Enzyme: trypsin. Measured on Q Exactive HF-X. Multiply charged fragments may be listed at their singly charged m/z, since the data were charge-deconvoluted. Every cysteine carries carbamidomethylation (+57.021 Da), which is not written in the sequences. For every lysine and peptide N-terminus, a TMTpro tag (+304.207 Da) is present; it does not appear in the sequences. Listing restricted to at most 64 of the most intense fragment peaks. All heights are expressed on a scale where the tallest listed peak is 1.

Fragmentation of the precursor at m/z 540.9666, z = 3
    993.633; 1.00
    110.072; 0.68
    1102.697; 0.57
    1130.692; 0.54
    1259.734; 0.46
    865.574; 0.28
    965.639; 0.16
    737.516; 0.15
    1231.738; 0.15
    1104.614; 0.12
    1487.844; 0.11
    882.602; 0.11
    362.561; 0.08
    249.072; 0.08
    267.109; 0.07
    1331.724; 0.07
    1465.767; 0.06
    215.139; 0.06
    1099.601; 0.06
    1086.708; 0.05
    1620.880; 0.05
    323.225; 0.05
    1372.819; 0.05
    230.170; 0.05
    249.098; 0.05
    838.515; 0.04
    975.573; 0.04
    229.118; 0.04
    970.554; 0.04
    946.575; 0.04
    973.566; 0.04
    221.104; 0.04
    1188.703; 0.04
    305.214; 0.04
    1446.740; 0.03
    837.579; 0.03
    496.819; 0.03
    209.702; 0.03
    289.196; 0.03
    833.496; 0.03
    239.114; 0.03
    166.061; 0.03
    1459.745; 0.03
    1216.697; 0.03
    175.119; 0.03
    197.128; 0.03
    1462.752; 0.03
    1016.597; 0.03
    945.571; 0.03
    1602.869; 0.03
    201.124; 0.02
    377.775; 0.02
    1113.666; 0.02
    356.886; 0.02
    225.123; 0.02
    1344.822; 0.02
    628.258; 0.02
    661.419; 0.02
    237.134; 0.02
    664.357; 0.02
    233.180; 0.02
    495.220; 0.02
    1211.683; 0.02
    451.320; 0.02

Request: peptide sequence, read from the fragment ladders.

A neutral mass of 1619.878 Da follows from the precursor at m/z 540.9666 with charge 3+.

b series | from N-terminus | start H+ (1.007):
b1 737.516: +736.509 = K(+304.21) with the terminal +304.21
b2 865.574: +128.058 = Q
b3 993.633: +128.059 = Q
b4 1130.692: +137.059 = H
b5 1259.734: +129.042 = E
b6 1372.819: +113.085 = L/I
b7 1487.844: +115.025 = D
Last b ion to whole peptide (MH+, less water): 115.03 = D

The peptide matched here is KQQHELDD; its mass is calculated as 1619.876 Da. The ladders do not distinguish L from I.

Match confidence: 98%
Peak labels: 249.072 y2, 628.258 y5, 737.516 b1, 865.574 b2, 993.633 b3, 1130.692 b4, 1259.734 b5, 1372.819 b6, 1487.844 b7, 1113.666 b4-NH3, 837.579 a2, 965.639 a3, 1102.697 a4, 1231.738 a5, 1344.822 a6, 1620.880 precursor, 201.124 int LD-CO, 229.118 int LD, 239.114 int HE-CO, 249.098 int HE-H2O, 267.109 int HE, 495.220 int HELD, 110.072 immonium H, 305.214 tag ion